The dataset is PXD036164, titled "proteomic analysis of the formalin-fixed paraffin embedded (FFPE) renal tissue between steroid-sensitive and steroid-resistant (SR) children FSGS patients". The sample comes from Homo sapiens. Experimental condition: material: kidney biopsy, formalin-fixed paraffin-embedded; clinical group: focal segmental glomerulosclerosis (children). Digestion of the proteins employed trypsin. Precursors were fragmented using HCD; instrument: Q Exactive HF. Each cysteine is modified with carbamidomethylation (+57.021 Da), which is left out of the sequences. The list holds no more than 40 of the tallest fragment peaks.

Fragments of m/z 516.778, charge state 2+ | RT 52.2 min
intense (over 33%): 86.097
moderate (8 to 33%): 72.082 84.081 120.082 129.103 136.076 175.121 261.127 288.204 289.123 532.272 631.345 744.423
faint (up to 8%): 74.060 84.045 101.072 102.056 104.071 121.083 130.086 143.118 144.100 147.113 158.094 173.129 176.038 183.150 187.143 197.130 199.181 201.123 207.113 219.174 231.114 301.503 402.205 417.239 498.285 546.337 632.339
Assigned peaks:
y1 +R	175.121
y2 +L	288.204
y3 +E	417.239
y4 +D	532.272
y5 +V	631.345
y6 +L	744.423
b1 +(fo)-M(ox)	176.038
b2 +L	289.123
b3 +L	402.205
y1-17	158.094
a2	261.127
imm V	72.082
imm E-18	84.045
imm L/I	86.097
imm E	102.056
Potential peptides:
- (fo)-M(ox)LLVDELR (fairly high)
Modified residues: formylation on the N-terminus and oxidation on M1 | Bond coverage: 7 of 7 | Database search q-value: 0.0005 | Protein's organism: Homo sapiens | Measured neutral mass: 1031.541 Da | Order taken from the database: none